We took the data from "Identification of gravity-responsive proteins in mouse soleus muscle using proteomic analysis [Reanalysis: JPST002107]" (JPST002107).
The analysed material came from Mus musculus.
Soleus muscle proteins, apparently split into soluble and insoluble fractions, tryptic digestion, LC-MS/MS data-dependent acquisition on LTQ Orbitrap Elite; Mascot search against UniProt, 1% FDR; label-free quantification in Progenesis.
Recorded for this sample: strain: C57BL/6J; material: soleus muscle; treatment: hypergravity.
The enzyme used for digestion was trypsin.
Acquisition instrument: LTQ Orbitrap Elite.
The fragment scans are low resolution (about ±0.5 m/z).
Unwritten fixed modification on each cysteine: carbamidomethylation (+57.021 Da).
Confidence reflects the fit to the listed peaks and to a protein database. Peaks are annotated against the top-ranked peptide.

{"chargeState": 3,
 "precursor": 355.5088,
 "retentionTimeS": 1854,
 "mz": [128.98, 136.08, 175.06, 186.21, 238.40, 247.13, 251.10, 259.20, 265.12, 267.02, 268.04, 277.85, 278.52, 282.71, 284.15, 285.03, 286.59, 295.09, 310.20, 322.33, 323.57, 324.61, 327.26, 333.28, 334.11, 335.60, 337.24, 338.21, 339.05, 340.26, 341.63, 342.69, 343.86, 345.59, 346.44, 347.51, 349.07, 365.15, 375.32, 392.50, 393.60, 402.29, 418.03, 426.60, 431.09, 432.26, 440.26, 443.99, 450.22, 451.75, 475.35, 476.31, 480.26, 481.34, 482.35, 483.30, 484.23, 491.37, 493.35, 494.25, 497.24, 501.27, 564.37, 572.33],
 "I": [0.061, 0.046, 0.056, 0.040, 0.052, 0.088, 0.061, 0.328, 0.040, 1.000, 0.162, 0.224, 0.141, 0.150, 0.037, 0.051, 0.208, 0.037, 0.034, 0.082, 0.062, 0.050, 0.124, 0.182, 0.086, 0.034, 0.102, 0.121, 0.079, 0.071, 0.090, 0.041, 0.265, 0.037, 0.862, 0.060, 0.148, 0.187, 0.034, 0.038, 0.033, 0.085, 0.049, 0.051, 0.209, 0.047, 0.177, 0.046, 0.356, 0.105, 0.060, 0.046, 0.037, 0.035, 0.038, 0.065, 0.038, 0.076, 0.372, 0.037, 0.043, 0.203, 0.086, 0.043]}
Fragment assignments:
ion	m/z
y5	493.35
y5^2	247.13
y6	564.37
y6^2	282.71
b2	259.20
b4	501.27
b5	572.33
b5^2	286.59
b6^2	337.24
b5-H2O^2	277.85
y5 isotope	494.25
Best hit: EELEATSTGK, probability 99%
Calculated mass: 1063.5033 Da
Share of listed intensity explained: 23%
Cleavages seen: 4 of 9
Source protein: Zinc finger protein 473 (Zfp473, E9QAY2)
Organism: Mus musculus
Neutral mass: 1063.505 Da